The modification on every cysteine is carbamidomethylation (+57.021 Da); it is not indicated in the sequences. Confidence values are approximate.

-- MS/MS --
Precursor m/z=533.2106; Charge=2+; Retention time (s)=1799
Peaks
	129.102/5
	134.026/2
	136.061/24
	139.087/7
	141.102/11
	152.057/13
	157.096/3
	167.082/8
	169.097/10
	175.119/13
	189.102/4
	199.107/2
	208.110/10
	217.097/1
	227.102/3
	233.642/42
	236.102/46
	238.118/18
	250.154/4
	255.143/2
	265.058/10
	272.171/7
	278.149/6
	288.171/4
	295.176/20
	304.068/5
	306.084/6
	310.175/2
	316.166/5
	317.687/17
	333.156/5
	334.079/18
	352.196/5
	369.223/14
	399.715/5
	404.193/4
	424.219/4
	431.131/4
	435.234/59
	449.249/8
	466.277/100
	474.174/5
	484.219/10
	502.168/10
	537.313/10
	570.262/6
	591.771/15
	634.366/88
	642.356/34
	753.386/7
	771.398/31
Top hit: S(ph)PS(ph)PAPPPR
Confidence: very strong
Not ruled out: -
Backbone bonds with an ion: 7 of 8 | Source protein: Serine/arginine repetitive matrix protein 1 (SRRM1, Q8IYB3) | Taxon: Homo sapiens | Observed mass: 1064.407 Da | Residues whose order the peaks leave open: S1-P2
Ion assignments: PA-CO internal = 141.102, b2-H3PO4 = 167.082, PA internal = 169.097, y1 = 175.119, y4++ = 233.642, y2-NH3 = 255.143, b2 = 265.058, y2 = 272.171, y6++ = 317.687, b3-H3PO4 = 334.079, y3-NH3 = 352.196, y3 = 369.223, b4-H3PO4 = 431.131, y4-NH3 = 449.249, y4 = 466.277, precursor-H3PO4++ = 484.219, b5-H3PO4 = 502.168, y5 = 537.313, y6 = 634.366

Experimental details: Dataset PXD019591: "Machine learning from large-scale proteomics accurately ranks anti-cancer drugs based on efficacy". Sample origin: Homo sapiens. Sample details: material: cancer cell line. Digestion: trypsin. Instrument = Q Exactive Plus.